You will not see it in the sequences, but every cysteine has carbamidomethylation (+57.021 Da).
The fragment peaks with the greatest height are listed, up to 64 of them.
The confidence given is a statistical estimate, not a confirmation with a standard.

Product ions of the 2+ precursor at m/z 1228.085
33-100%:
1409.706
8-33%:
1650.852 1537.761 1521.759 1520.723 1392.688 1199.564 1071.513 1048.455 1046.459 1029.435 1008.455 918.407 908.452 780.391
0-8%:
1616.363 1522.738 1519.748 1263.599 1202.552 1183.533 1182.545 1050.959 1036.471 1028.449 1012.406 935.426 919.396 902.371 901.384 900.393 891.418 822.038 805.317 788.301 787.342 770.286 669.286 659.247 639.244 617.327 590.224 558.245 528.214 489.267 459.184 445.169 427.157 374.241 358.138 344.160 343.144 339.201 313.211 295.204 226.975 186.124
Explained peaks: 374.241 y3 | 489.267 y4 | 617.327 y5 | 780.391 y6 | 908.452 y7 | 1071.513 y8 | 1199.564 y9 | 1409.706 y11 | 1537.761 y12 | 1650.852 y13 | 590.224 b5 | 805.317 b7 | 918.407 b8 | 1046.459 b9 | 891.418 y7-17 | 1182.545 y9-17 | 1392.688 y11-17 | 1519.748 y12-18 | 343.144 b3-18 | 659.247 b6-18 | 900.393 b8-18 | 1028.449 b9-18 | 1029.435 b9-17 | 339.201 internal LQP | 344.160 internal TQN | 358.138 internal QND | 445.169 internal QNDS | 459.184 internal TQND
Top hit: MTQNDSQLQPIQYQYQDNIK
Confidence: high
Mods: none; Formula: C105H163N29O37S; Monoisotopic mass: 2454.1485 Da; Intensity explained: 64%; From protein: Chromosome-associated kinesin KIF4A (KIF4A, O95239); Position in protein: 543-562; Neutral mass: 2454.155 Da

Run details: Sample: Homo sapiens. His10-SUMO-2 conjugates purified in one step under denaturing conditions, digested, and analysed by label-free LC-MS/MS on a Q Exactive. Recorded for this sample: strain: U2OS; treatment: hydroxyurea; time: 24 h; extract: His10-SUMO-2 conjugate purification (denaturing). The digesting enzyme was trypsin. Acquired with HCD fragmentation.